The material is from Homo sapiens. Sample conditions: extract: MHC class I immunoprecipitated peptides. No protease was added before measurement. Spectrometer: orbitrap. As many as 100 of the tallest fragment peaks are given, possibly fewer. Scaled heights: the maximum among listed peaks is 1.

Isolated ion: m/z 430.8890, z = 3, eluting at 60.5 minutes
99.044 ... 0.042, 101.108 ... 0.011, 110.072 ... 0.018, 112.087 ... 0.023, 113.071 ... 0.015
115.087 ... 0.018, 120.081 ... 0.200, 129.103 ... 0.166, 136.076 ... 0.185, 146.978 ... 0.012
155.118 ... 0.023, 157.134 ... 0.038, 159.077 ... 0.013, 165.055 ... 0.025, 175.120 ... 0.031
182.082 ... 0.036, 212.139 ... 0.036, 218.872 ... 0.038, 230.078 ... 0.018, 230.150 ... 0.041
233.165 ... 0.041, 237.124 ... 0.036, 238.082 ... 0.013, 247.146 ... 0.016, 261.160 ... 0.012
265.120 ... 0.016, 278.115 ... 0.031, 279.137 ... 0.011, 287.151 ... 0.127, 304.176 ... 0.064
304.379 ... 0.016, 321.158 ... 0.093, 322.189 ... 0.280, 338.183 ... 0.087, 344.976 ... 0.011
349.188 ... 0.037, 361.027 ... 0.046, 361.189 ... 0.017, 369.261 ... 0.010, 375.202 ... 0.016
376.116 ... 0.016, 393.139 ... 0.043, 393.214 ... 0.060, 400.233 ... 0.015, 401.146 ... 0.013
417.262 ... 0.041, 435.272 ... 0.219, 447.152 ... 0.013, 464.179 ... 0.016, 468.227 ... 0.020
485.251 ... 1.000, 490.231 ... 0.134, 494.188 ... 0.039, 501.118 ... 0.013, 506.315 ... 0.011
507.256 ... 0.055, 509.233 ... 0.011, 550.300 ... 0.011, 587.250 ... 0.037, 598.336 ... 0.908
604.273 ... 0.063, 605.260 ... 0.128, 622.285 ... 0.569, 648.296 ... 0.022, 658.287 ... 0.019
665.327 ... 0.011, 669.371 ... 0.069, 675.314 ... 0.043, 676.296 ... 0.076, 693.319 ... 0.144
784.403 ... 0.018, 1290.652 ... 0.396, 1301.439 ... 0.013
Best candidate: KTYNDALFRY - 0.99
Explained intensity: 77%; Bond coverage: 8 of 9; Taxon: Homo sapiens; Neutral mass: 1289.645 Da
Interpreted peaks:
101.108,a1
112.087,imm R-NH3
120.081,imm F
136.076,imm Y
182.082,y1
212.139,b2-H2O
230.078,internal-ND
230.150,b2
233.165,internal-LF-CO
237.124,internal-TY-CO
261.160,internal-LF
265.120,internal-TY
278.115,internal-YN
304.176,internal-FR
321.158,y2-NH3
338.183,y2
375.202,b3-H2O
393.139,internal-YND
393.214,b3
417.262,internal-LFR
464.179,internal-YNDA
468.227,y3-NH3
485.251,y3
490.231,b4-NH3
494.188,internal-TYND
507.256,b4
598.336,y4
604.273,b5-H2O
605.260,b5-NH3
622.285,b5
665.327,a6
669.371,y5
675.314,b6-H2O
676.296,b6-NH3
693.319,b6
784.403,y6
1290.652,parent